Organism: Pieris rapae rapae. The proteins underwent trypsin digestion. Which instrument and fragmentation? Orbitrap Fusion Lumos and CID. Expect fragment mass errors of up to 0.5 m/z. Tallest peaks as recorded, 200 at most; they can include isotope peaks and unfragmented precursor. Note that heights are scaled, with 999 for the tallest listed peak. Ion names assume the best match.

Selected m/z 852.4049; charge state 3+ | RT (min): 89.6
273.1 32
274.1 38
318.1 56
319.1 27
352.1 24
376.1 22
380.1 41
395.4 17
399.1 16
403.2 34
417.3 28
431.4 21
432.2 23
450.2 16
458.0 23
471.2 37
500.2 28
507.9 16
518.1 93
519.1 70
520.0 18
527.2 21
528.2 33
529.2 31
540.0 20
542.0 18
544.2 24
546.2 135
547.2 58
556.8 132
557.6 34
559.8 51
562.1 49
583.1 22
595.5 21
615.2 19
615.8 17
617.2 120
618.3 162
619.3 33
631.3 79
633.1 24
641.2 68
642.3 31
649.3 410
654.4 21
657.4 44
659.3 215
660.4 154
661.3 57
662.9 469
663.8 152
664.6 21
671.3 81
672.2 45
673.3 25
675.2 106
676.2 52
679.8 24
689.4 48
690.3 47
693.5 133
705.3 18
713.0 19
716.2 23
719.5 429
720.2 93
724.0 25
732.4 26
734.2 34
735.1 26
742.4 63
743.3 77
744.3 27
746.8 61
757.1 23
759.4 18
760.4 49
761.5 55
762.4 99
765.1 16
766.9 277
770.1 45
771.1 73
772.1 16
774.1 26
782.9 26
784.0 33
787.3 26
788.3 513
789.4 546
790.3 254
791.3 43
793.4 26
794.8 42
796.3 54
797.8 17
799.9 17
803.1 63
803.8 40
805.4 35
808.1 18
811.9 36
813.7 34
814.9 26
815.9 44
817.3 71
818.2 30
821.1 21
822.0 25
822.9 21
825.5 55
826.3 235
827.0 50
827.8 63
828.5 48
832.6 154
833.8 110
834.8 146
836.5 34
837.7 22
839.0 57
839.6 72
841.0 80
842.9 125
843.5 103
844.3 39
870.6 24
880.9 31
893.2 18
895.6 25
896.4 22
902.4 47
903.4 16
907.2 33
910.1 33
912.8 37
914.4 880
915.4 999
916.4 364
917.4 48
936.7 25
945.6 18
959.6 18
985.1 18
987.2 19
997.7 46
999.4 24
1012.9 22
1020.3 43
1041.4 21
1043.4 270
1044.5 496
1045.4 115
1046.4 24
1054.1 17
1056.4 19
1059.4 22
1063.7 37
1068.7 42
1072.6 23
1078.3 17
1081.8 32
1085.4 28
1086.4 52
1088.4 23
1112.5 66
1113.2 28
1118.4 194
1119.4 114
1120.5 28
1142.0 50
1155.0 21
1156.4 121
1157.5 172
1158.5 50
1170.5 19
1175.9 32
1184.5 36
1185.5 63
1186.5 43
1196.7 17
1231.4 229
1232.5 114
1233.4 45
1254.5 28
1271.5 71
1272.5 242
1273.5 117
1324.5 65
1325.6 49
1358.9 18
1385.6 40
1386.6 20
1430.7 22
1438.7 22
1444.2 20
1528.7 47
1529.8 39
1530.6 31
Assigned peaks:
671.3 y_6
742.4 y_7 +A
902.4 y_8 +C[Carbamidomethyl]
1112.5 y_10 +PL
556.8 y_10++
662.9 y_12++ +PD
719.5 y_13++ +L
376.1 b_4
562.1 b_6 +GE
659.3 b_7 +P
1118.4 b_11
1231.4 b_12 +L
672.2 y_6 13C
903.4 y_8 13C
1119.4 b_11 13C
1232.5 b_12 13C
Putative peptide: TGC[Carbamidomethyl]GGEPSC[Carbamidomethyl]LVLPDPLC[Carbamidomethyl]APSQLAR (good)
PTMs: carbamidomethylation on C3, carbamidomethylation on C9 and carbamidomethylation on C17; Precursor error: -1.9 ppm; Matched intensity: 15%; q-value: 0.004; Measured neutral mass: 2554.193 Da